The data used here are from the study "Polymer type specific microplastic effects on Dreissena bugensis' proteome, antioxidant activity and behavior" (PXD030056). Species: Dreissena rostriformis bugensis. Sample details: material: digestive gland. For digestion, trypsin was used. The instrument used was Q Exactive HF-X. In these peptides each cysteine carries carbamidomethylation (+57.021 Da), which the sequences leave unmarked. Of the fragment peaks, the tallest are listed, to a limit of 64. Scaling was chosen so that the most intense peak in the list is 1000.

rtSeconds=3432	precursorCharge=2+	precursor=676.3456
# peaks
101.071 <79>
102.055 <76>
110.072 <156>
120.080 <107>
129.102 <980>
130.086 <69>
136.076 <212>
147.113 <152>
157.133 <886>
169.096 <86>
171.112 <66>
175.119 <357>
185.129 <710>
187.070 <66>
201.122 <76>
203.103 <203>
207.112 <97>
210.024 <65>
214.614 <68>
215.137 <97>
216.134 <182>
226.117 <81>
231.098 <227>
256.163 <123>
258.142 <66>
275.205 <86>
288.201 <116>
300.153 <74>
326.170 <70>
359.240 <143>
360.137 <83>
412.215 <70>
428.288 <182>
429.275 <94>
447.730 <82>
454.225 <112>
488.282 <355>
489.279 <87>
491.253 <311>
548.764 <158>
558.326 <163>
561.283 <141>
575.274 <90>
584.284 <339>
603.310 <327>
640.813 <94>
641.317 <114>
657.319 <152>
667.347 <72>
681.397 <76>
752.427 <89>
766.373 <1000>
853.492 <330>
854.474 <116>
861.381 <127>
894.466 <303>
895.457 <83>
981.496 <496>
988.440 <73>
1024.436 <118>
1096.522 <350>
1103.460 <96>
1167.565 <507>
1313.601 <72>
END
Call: KP[Oxidation]ESKYDEALR
Assignment confidence: 75%
Other contenders: none of these, 25%
Neutral mass: 1350.677 Da
Fragment annotation: 175.119 y1, 288.201 y2, 359.240 y3, 488.282 y4, 603.310 y5, 766.373 y6, 894.466 y7, 981.496 y8, 491.253 y8^2, 667.347 precursor-H2O^2, 102.055 Imm-E, 136.076 Imm-Y